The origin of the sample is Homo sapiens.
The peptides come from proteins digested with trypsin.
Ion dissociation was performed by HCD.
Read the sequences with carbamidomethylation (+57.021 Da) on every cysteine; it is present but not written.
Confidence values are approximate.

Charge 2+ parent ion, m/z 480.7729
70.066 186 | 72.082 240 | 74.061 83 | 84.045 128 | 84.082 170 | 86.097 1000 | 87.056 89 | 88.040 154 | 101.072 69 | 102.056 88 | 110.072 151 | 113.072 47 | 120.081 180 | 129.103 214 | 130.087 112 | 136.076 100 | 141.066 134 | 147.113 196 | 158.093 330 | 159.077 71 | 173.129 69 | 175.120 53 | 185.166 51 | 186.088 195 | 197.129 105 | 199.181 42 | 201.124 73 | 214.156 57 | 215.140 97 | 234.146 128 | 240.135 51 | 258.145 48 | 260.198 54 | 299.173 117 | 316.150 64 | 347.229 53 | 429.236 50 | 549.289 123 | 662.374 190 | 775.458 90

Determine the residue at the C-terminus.
K, that is, lysine.

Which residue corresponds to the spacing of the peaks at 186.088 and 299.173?
Observed 113.085, residue mass 113.084, matched to leucine or isoleucine (L/I).

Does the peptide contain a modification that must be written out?
Negative.

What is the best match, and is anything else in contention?
1. NALLSDISK | 99%

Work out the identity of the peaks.
- 84.08: imm(K-NH3)
- 86.10: imm(L/I)
- 87.06: a1
- 88.04: imm(D)
- 129.10: y1-H2O
- 130.09: y1-NH3
- 147.11: y1
- 158.09: a2
- 173.13: LS-CO internal
- 186.09: b2
- 201.12: LS internal
- 234.15: y2
- 299.17: b3
- 316.15: LSD internal
- 347.23: y3
- 429.24: LLSD internal
- 549.29: y5
- 662.37: y6
- 775.46: y7

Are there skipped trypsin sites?
Count: 0.